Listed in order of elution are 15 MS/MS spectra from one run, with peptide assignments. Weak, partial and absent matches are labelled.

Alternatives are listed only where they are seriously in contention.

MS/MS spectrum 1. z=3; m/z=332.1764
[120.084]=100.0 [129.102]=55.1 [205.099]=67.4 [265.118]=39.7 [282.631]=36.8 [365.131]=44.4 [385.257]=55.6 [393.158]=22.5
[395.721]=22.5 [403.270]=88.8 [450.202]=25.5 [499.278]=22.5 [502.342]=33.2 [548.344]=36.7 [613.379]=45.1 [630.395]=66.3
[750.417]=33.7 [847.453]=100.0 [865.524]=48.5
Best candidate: FGC(+57.02)QVAGKK - secure
PTMs: carbamidomethylation on C3
Molecular formula: C43H71N13O12S
Bonds covered: 5 of 8
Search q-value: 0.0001
From protein: Ketohexokinase (Khk, P97328)
Position in protein: 280-288
Order taken from the database: A6-K9
Assignments:
[120.084]=100.0[imm F] [129.102]=55.1[y1-H2O+] [205.099]=67.4[b2+] [265.118]=39.7[?] [282.631]=36.8[?] [365.131]=44.4[b3+] [385.257]=55.6[y4-H2O+] [393.158]=22.5[?]
[395.721]=22.5[y7++] [403.270]=88.8[y4+] [450.202]=25.5[?] [499.278]=22.5[?] [502.342]=33.2[y5+] [548.344]=36.7[?] [613.379]=45.1[?] [630.395]=66.3[y6+]
[750.417]=33.7[?] [847.453]=100.0[y8+] [865.524]=48.5[?]

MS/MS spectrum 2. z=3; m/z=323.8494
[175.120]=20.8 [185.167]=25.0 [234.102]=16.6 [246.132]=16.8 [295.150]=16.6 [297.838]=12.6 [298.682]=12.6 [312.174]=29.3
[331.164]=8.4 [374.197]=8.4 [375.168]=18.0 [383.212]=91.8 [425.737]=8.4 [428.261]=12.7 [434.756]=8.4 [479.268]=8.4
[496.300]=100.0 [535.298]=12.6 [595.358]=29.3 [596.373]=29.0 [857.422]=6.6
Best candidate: TC(+57.02)IVIAHR - secure
PTMs: carbamidomethylation on C2
Molecular formula: C41H72N14O11S
Bonds covered: 5 of 7
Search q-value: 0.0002
Order taken from the database: T1-I3
Assignments:
[175.120]=20.8[y1+] [185.167]=25.0[?] [234.102]=16.6[?] [246.132]=16.8[?] [295.150]=16.6[y2-NH3+] [297.838]=12.6[?] [298.682]=12.6[?] [312.174]=29.3[y2+]
[331.164]=8.4[?] [374.197]=8.4[?] [375.168]=18.0[b3+] [383.212]=91.8[y3+] [425.737]=8.4[?] [428.261]=12.7[?] [434.756]=8.4[?] [479.268]=8.4[y4-NH3+]
[496.300]=100.0[y4+] [535.298]=12.6[?] [595.358]=29.3[y5+] [596.373]=29.0[?] [857.422]=6.6[?]

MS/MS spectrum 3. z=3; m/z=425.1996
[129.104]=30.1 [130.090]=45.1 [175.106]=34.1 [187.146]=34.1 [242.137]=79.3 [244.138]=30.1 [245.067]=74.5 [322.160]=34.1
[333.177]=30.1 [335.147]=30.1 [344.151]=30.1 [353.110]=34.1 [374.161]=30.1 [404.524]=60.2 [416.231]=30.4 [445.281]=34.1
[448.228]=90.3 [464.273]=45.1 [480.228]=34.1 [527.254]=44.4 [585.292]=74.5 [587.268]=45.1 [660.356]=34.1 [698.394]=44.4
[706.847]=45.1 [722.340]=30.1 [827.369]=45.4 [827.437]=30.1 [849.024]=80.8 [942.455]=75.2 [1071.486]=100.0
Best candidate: TTEDELHIC(+57.02)R - secure
PTMs: carbamidomethylation on C9
Molecular formula: C51H84N16O20S
Bonds covered: 5 of 9
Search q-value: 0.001
From protein: Low-density lipoprotein receptor (Ldlr, P35951)
Position in protein: 833-842
Order taken from the database: D4-L6, C9-R10
Assignments:
[129.104]=30.1[?] [130.090]=45.1[?] [175.106]=34.1[a2+] [187.146]=34.1[?] [242.137]=79.3[?] [244.138]=30.1[?] [245.067]=74.5[?] [322.160]=34.1[?]
[333.177]=30.1[?] [335.147]=30.1[y2+] [344.151]=30.1[?] [353.110]=34.1[?] [374.161]=30.1[?] [404.524]=60.2[?] [416.231]=30.4[?] [445.281]=34.1[?]
[448.228]=90.3[y3+] [464.273]=45.1[?] [480.228]=34.1[?] [527.254]=44.4[?] [585.292]=74.5[y4+] [587.268]=45.1[?] [660.356]=34.1[?] [698.394]=44.4[?]
[706.847]=45.1[?] [722.340]=30.1[?] [827.369]=45.4[?] [827.437]=30.1[?] [849.024]=80.8[?] [942.455]=75.2[y7+] [1071.486]=100.0[y8+]

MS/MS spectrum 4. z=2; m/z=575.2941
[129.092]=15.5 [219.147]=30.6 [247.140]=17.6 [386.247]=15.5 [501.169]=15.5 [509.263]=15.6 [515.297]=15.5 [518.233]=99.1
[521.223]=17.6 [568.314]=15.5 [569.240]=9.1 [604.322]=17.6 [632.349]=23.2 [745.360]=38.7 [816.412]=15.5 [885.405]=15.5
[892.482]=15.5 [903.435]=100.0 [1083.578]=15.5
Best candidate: FVSANLPC(+57.02)NK - probable
PTMs: carbamidomethylation on C8
Molecular formula: C50H80N14O15S
Bonds covered: 4 of 9
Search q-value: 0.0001
From protein: Receptor-type tyrosine-protein phosphatase F (Ptprf, A2A8L5)
Position in protein: 1647-1656
Order taken from the database: F1-V2, N5-L6, P7-K10
Assignments:
[129.092]=15.5[?] [219.147]=30.6[a2+] [247.140]=17.6[b2+] [386.247]=15.5[?] [501.169]=15.5[?] [509.263]=15.6[?] [515.297]=15.5[?] [518.233]=99.1[y4+]
[521.223]=17.6[?] [568.314]=15.5[?] [569.240]=9.1[?] [604.322]=17.6[?] [632.349]=23.2[b6+] [745.360]=38.7[y6+] [816.412]=15.5[y7+] [885.405]=15.5[?]
[892.482]=15.5[?] [903.435]=100.0[y8+] [1083.578]=15.5[?]

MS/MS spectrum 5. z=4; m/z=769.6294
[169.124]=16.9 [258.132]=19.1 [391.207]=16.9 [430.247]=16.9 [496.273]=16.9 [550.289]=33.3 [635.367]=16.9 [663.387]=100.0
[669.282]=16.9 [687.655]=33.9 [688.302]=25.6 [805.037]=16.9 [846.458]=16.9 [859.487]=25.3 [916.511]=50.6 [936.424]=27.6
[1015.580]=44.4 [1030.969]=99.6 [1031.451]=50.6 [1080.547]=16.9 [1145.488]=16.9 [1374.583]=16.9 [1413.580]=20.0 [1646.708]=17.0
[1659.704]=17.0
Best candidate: HLEGLLPVGVPTTDTQRTEDTQHC(+57.02)GEGK - probable
PTMs: carbamidomethylation on C24
Molecular formula: C128H207N39O47S
Bonds covered: 7 of 27
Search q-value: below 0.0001
From protein: Sodium-coupled neutral amino acid transporter 3 (Slc38a3, Q9DCP2)
Position in protein: 18-45
Order taken from the database: H1-L5, P7-V8, P11-D14, T15-D20, T21-K28
Assignments:
[169.124]=16.9[?] [258.132]=19.1[?] [391.207]=16.9[?] [430.247]=16.9[b8++] [496.273]=16.9[?] [550.289]=33.3[b5+] [635.367]=16.9[?] [663.387]=100.0[b6+]
[669.282]=16.9[y6-H2O+] [687.655]=33.9[?] [688.302]=25.6[?] [805.037]=16.9[y22+++] [846.458]=16.9[?] [859.487]=25.3[b8+] [916.511]=50.6[b9+] [936.424]=27.6[?]
[1015.580]=44.4[b10+] [1030.969]=99.6[y18++] [1031.451]=50.6[?] [1080.547]=16.9[b20++] [1145.488]=16.9[?] [1374.583]=16.9[?] [1413.580]=20.0[?] [1646.708]=17.0[y14+]
[1659.704]=17.0[?]

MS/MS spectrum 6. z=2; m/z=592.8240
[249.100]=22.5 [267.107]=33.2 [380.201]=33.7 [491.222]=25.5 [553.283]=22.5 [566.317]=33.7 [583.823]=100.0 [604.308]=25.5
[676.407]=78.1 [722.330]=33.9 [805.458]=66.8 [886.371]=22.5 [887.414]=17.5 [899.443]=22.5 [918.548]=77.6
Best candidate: EHLEIFAAVR - probable
PTMs: none
Molecular formula: C54H85N15O15
Bonds covered: 3 of 9
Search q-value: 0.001
From protein: ABC-type organic anion transporter ABCA8B (Abca8b, Q8K440)
Position in protein: 1376-1385
Order taken from the database: E1-H2, I5-R10
Assignments:
[249.100]=22.5[b2-H2O+] [267.107]=33.2[b2+] [380.201]=33.7[?] [491.222]=25.5[b4-H2O+] [553.283]=22.5[?] [566.317]=33.7[?] [583.823]=100.0[parent-H2O++] [604.308]=25.5[b5-H2O+]
[676.407]=78.1[y6+] [722.330]=33.9[?] [805.458]=66.8[y7+] [886.371]=22.5[?] [887.414]=17.5[?] [899.443]=22.5[?] [918.548]=77.6[y8+]

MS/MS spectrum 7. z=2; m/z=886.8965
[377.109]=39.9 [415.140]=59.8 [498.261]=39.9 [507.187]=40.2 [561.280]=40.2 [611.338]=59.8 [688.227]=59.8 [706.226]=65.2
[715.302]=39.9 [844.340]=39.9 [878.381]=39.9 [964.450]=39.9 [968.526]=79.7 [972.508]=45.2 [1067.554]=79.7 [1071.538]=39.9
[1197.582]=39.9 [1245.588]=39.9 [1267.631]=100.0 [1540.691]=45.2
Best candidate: SEC(+57.02)EAEVGWNLTYSK - probable
PTMs: carbamidomethylation on C3
Molecular formula: C76H113N19O28S
Bonds covered: 5 of 14
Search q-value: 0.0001
From protein: START domain-containing protein 10 (Stard10, Q9JMD3)
Position in protein: 35-49
Order taken from the database: S1-C3, A5-E6, V7-N10, T12-K15
Assignments:
[377.109]=39.9[b3+] [415.140]=59.8[?] [498.261]=39.9[y4+] [507.187]=40.2[?] [561.280]=40.2[?] [611.338]=59.8[y5+] [688.227]=59.8[b6-H2O+] [706.226]=65.2[b6+]
[715.302]=39.9[?] [844.340]=39.9[?] [878.381]=39.9[parent-NH3++] [964.450]=39.9[?] [968.526]=79.7[?] [972.508]=45.2[?] [1067.554]=79.7[y9+] [1071.538]=39.9[?]
[1197.582]=39.9[?] [1245.588]=39.9[?] [1267.631]=100.0[y11+] [1540.691]=45.2[?]

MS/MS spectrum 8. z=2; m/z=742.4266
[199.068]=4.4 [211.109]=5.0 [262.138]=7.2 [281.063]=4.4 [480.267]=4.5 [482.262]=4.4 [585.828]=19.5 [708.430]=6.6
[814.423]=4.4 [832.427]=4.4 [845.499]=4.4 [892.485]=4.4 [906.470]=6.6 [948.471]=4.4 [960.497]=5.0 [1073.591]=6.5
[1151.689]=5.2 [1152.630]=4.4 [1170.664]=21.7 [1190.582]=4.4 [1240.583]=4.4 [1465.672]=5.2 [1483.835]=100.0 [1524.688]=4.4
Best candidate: ISIPLDSNLRLDK - probable
PTMs: none
Molecular formula: C65H114N18O21
Bonds covered: 5 of 12
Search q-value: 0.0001
Order taken from the database: I1-I3, S7-L11, D12-K13
Assignments:
[199.068]=4.4[?] [211.109]=5.0[?] [262.138]=7.2[y2+] [281.063]=4.4[?] [480.267]=4.5[?] [482.262]=4.4[?] [585.828]=19.5[y10++] [708.430]=6.6[?]
[814.423]=4.4[?] [832.427]=4.4[?] [845.499]=4.4[y7+] [892.485]=4.4[?] [906.470]=6.6[?] [948.471]=4.4[?] [960.497]=5.0[y8+] [1073.591]=6.5[y9+]
[1151.689]=5.2[?] [1152.630]=4.4[y10-H2O+] [1170.664]=21.7[y10+] [1190.582]=4.4[?] [1240.583]=4.4[?] [1465.672]=5.2[?] [1483.835]=100.0[parent+] [1524.688]=4.4[?]

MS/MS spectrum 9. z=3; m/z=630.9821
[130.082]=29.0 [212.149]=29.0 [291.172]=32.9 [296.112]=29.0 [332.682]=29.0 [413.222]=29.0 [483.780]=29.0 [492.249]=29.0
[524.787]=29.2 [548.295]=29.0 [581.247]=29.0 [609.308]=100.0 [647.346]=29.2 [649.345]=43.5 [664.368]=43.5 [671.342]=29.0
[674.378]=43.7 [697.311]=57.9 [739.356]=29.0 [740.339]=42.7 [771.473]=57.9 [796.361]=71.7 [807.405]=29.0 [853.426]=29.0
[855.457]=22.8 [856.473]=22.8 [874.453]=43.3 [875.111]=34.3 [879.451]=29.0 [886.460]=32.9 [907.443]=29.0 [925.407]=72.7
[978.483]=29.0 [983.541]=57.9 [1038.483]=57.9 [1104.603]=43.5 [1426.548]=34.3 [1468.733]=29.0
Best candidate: SDRLHMLLEVC(+57.02)QFSR - probable
PTMs: carbamidomethylation on C11
Molecular formula: C80H131N25O24S2
Bonds covered: 6 of 14
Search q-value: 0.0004
From protein: Spectrin beta chain, erythrocytic (Sptb, P15508)
Position in protein: 1993-2007
Order taken from the database: S1-H5, C11-R15
Assignments:
[130.082]=29.0[?] [212.149]=29.0[?] [291.172]=32.9[?] [296.112]=29.0[?] [332.682]=29.0[?] [413.222]=29.0[?] [483.780]=29.0[?] [492.249]=29.0[?]
[524.787]=29.2[?] [548.295]=29.0[b9++] [581.247]=29.0[?] [609.308]=100.0[b5+] [647.346]=29.2[?] [649.345]=43.5[?] [664.368]=43.5[?] [671.342]=29.0[?]
[674.378]=43.7[?] [697.311]=57.9[y5+] [739.356]=29.0[?] [740.339]=42.7[b6+] [771.473]=57.9[?] [796.361]=71.7[y6+] [807.405]=29.0[?] [853.426]=29.0[b7+]
[855.457]=22.8[?] [856.473]=22.8[?] [874.453]=43.3[?] [875.111]=34.3[?] [879.451]=29.0[?] [886.460]=32.9[?] [907.443]=29.0[?] [925.407]=72.7[y7+]
[978.483]=29.0[?] [983.541]=57.9[?] [1038.483]=57.9[y8+] [1104.603]=43.5[?] [1426.548]=34.3[?] [1468.733]=29.0[?]

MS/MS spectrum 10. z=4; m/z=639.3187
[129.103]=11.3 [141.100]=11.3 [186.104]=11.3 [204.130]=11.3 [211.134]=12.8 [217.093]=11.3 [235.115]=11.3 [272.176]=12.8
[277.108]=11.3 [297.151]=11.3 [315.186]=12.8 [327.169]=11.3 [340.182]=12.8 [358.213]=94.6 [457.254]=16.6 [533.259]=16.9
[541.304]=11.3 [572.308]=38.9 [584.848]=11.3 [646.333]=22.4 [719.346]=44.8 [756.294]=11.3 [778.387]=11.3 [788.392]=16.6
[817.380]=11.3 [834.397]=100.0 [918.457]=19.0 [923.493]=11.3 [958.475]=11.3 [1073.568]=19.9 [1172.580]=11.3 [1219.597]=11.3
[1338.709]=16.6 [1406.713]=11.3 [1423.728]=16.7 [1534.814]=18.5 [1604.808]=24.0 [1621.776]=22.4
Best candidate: DKGTMLGKIEFEGQSVDFVDPNK - probable
PTMs: none
Molecular formula: C112H176N28O38S
Bonds covered: 8 of 22
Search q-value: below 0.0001
From protein: Carbamoyl-phosphate synthase [ammonia], mitochondrial (Cps1, Q8C196)
Position in protein: 175-197
Order taken from the database: D1-L6, G7-E10, F11-G13, Q14-S15, V19-D20, P21-K23
Assignments:
[129.103]=11.3[y1-H2O+] [141.100]=11.3[?] [186.104]=11.3[?] [204.130]=11.3[?] [211.134]=12.8[?] [217.093]=11.3[?] [235.115]=11.3[?] [272.176]=12.8[?]
[277.108]=11.3[?] [297.151]=11.3[?] [315.186]=12.8[?] [327.169]=11.3[?] [340.182]=12.8[?] [358.213]=94.6[y3+] [457.254]=16.6[?] [533.259]=16.9[?]
[541.304]=11.3[?] [572.308]=38.9[y5+] [584.848]=11.3[?] [646.333]=22.4[b6+] [719.346]=44.8[?] [756.294]=11.3[?] [778.387]=11.3[?] [788.392]=16.6[?]
[817.380]=11.3[y7-NH3+] [834.397]=100.0[y7+] [918.457]=19.0[b17++] [923.493]=11.3[?] [958.475]=11.3[?] [1073.568]=19.9[b10+] [1172.580]=11.3[?] [1219.597]=11.3[?]
[1338.709]=16.6[?] [1406.713]=11.3[b13+] [1423.728]=16.7[?] [1534.814]=18.5[?] [1604.808]=24.0[b15-NH3+] [1621.776]=22.4[b15+]

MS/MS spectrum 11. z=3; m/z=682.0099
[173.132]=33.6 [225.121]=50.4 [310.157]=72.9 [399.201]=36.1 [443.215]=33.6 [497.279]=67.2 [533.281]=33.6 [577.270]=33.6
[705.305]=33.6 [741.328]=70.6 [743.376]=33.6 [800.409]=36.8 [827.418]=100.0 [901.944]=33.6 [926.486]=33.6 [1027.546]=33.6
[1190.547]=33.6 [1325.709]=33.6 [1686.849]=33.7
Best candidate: EIDPGTQLYTVTSSLEYK - probable
PTMs: none
Molecular formula: C91H142N20O33
Bonds covered: 5 of 17
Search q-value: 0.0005
From protein: CD166 antigen (Alcam, Q61490)
Position in protein: 191-208
Order taken from the database: E1-D3, P4-Q7, L8-Y9, T12-K18
Assignments:
[173.132]=33.6[?] [225.121]=50.4[b2-H2O+] [310.157]=72.9[?] [399.201]=36.1[?] [443.215]=33.6[?] [497.279]=67.2[?] [533.281]=33.6[?] [577.270]=33.6[?]
[705.305]=33.6[?] [741.328]=70.6[b7+] [743.376]=33.6[?] [800.409]=36.8[?] [827.418]=100.0[y7+] [901.944]=33.6[?] [926.486]=33.6[y8+] [1027.546]=33.6[y9+]
[1190.547]=33.6[?] [1325.709]=33.6[?] [1686.849]=33.7[y15+]

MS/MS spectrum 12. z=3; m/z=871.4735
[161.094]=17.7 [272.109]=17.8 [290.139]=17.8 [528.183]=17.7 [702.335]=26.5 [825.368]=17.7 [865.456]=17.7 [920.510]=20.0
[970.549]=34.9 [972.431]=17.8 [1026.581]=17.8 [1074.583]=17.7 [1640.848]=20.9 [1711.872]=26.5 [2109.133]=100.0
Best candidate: STTTIGLVQALGAHLRQNVFAC(+57.02)VR - uncertain
Assignments:
[161.094]=17.7[a2+] [272.109]=17.8[?] [290.139]=17.8[b3+] [528.183]=17.7[?] [702.335]=26.5[?] [825.368]=17.7[?] [865.456]=17.7[parent-H2O+++] [920.510]=20.0[?]
[970.549]=34.9[?] [972.431]=17.8[?] [1026.581]=17.8[y18++] [1074.583]=17.7[?] [1640.848]=20.9[y14+] [1711.872]=26.5[?] [2109.133]=100.0[y19+]

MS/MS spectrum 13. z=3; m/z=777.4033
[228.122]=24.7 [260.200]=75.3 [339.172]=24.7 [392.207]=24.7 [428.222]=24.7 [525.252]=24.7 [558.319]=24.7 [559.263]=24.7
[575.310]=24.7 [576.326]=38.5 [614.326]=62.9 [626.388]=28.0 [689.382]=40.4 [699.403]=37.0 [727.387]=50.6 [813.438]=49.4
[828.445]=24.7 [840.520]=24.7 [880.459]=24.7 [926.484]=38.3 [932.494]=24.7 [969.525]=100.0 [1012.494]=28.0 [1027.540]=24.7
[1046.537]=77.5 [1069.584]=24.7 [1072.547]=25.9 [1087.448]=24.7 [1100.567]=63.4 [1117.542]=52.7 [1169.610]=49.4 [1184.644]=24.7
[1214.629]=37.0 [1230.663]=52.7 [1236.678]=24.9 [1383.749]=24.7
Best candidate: DKGVDVIIEMLANENLSNDLK - probable
PTMs: none
Molecular formula: C99H168N26O36S
Bonds covered: 7 of 20
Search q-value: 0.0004
From protein: Quinone oxidoreductase (Cryz, P47199)
Position in protein: 217-237
Order taken from the database: D1-V6, I8-E9, A12-N15, L16-D19, L20-K21
Assignments:
[228.122]=24.7[?] [260.200]=75.3[y2+] [339.172]=24.7[?] [392.207]=24.7[?] [428.222]=24.7[?] [525.252]=24.7[?] [558.319]=24.7[?] [559.263]=24.7[y5-NH3+]
[575.310]=24.7[?] [576.326]=38.5[?] [614.326]=62.9[b6+] [626.388]=28.0[?] [689.382]=40.4[y6+] [699.403]=37.0[a7+] [727.387]=50.6[b7+] [813.438]=49.4[?]
[828.445]=24.7[?] [840.520]=24.7[?] [880.459]=24.7[?] [926.484]=38.3[?] [932.494]=24.7[?] [969.525]=100.0[b9+] [1012.494]=28.0[?] [1027.540]=24.7[?]
[1046.537]=77.5[?] [1069.584]=24.7[?] [1072.547]=25.9[?] [1087.448]=24.7[?] [1100.567]=63.4[b10+] [1117.542]=52.7[y10+] [1169.610]=49.4[?] [1184.644]=24.7[?]
[1214.629]=37.0[?] [1230.663]=52.7[?] [1236.678]=24.9[?] [1383.749]=24.7[?]

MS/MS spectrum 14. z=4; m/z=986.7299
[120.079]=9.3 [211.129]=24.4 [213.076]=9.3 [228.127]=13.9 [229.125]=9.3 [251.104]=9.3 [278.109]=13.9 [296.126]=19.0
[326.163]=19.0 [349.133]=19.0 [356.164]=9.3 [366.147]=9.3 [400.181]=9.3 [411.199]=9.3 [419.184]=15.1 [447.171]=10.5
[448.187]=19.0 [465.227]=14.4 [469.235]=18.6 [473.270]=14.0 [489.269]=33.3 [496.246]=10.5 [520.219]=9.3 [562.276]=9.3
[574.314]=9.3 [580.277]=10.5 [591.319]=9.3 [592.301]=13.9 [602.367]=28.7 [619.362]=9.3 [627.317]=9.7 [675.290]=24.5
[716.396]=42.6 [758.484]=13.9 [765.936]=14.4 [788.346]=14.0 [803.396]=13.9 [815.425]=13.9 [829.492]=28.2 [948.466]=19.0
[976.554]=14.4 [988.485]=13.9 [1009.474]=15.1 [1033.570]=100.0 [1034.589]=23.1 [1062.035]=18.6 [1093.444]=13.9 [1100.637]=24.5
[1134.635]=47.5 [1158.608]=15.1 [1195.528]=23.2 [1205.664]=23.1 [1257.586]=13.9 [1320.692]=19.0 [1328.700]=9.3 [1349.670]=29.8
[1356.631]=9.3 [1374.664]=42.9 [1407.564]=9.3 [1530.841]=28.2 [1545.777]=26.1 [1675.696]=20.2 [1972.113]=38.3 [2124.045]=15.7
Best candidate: ESPLSLYNEELVSM(+15.99)NVQGDYEPIDATGFININSLR - probable
PTMs: oxidation on M14
Molecular formula: C172H267N43O61S
Bonds covered: 12 of 34
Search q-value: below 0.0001
From protein: Argininosuccinate synthase (Ass1, P16460)
Position in protein: 364-398
Order taken from the database: E1-V12, S13-V16, Q17-E21, P22-I23, N32-R35
Assignments:
[120.079]=9.3[imm F] [211.129]=24.4[?] [213.076]=9.3[?] [228.127]=13.9[?] [229.125]=9.3[?] [251.104]=9.3[?] [278.109]=13.9[?] [296.126]=19.0[b3-H2O+]
[326.163]=19.0[?] [349.133]=19.0[?] [356.164]=9.3[?] [366.147]=9.3[?] [400.181]=9.3[internal VQGD] [411.199]=9.3[?] [419.184]=15.1[?] [447.171]=10.5[?]
[448.187]=19.0[internal VSM(+15.99)N] [465.227]=14.4[?] [469.235]=18.6[?] [473.270]=14.0[?] [489.269]=33.3[y4+] [496.246]=10.5[b5-H2O+] [520.219]=9.3[?] [562.276]=9.3[?]
[574.314]=9.3[?] [580.277]=10.5[?] [591.319]=9.3[?] [592.301]=13.9[?] [602.367]=28.7[y5+] [619.362]=9.3[?] [627.317]=9.7[?] [675.290]=24.5[?]
[716.396]=42.6[y6+] [758.484]=13.9[?] [765.936]=14.4[?] [788.346]=14.0[?] [803.396]=13.9[?] [815.425]=13.9[?] [829.492]=28.2[y7+] [948.466]=19.0[?]
[976.554]=14.4[y8+] [988.485]=13.9[?] [1009.474]=15.1[?] [1033.570]=100.0[y9+] [1034.589]=23.1[?] [1062.035]=18.6[y19++] [1093.444]=13.9[?] [1100.637]=24.5[?]
[1134.635]=47.5[y10+] [1158.608]=15.1[?] [1195.528]=23.2[?] [1205.664]=23.1[y11+] [1257.586]=13.9[b11-H2O+] [1320.692]=19.0[y12+] [1328.700]=9.3[?] [1349.670]=29.8[?]
[1356.631]=9.3[?] [1374.664]=42.9[b12+] [1407.564]=9.3[?] [1530.841]=28.2[y14+] [1545.777]=26.1[?] [1675.696]=20.2[?] [1972.113]=38.3[?] [2124.045]=15.7[?]

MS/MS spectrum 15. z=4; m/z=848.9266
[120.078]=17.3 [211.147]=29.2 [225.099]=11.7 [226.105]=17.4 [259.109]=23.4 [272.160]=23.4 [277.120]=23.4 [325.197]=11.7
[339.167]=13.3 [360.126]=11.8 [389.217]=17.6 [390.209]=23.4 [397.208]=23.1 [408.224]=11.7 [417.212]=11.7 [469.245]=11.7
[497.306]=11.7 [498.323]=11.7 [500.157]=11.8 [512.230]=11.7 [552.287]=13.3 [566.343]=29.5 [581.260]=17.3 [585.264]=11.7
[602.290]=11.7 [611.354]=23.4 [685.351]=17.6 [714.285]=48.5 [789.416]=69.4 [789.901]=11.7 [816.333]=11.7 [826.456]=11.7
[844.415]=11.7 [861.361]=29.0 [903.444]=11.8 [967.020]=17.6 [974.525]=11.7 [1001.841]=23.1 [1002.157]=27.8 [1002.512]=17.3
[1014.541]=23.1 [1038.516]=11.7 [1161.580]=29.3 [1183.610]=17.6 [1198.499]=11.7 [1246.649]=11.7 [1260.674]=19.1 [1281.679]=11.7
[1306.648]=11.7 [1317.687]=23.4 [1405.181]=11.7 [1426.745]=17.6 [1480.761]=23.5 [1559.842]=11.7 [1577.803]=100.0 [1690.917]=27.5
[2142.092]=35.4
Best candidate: (+42.01)-SFIPVAEDSDFPIQNLPYGVFSTQSNPKPR - probable
PTMs: acetylation on the N-terminus
Molecular formula: C155H230N38O48
Bonds covered: 12 of 29
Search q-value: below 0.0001
From protein: Fumarylacetoacetase (Fah, P35505)
Position in protein: 2-31
Order taken from the database: S1-F2, P4-D8, S9-N15, S22-T23, Q24-S25, N26-R30
Assignments:
[120.078]=17.3[imm F] [211.147]=29.2[internal IP] [225.099]=11.7[?] [226.105]=17.4[?] [259.109]=23.4[b2-H2O+] [272.160]=23.4[?] [277.120]=23.4[b2+] [325.197]=11.7[?]
[339.167]=13.3[?] [360.126]=11.8[?] [389.217]=17.6[?] [390.209]=23.4[b3+] [397.208]=23.1[internal PVAE] [408.224]=11.7[?] [417.212]=11.7[internal PYGV] [469.245]=11.7[b4-H2O+]
[497.306]=11.7[?] [498.323]=11.7[?] [500.157]=11.8[?] [512.230]=11.7[?] [552.287]=13.3[?] [566.343]=29.5[?] [581.260]=17.3[?] [585.264]=11.7[?]
[602.290]=11.7[?] [611.354]=23.4[y5+] [685.351]=17.6[?] [714.285]=48.5[?] [789.416]=69.4[y14++] [789.901]=11.7[?] [816.333]=11.7[?] [826.456]=11.7[y7+]
[844.415]=11.7[parent-H2O++++] [861.361]=29.0[?] [903.444]=11.8[?] [967.020]=17.6[?] [974.525]=11.7[?] [1001.841]=23.1[y27+++] [1002.157]=27.8[?] [1002.512]=17.3[?]
[1014.541]=23.1[y9+] [1038.516]=11.7[?] [1161.580]=29.3[y10+] [1183.610]=17.6[?] [1198.499]=11.7[?] [1246.649]=11.7[y22++] [1260.674]=19.1[y11+] [1281.679]=11.7[?]
[1306.648]=11.7[?] [1317.687]=23.4[y12+] [1405.181]=11.7[?] [1426.745]=17.6[?] [1480.761]=23.5[y13+] [1559.842]=11.7[?] [1577.803]=100.0[y14+] [1690.917]=27.5[y15+]
[2142.092]=35.4[?]

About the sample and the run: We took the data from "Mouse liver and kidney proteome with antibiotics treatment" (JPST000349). The specimen is from Mus musculus. Recorded for this sample: material: liver. Protein cleavage by trypsin. The mass spectrometer used for acquisition was TripleTOF 5600.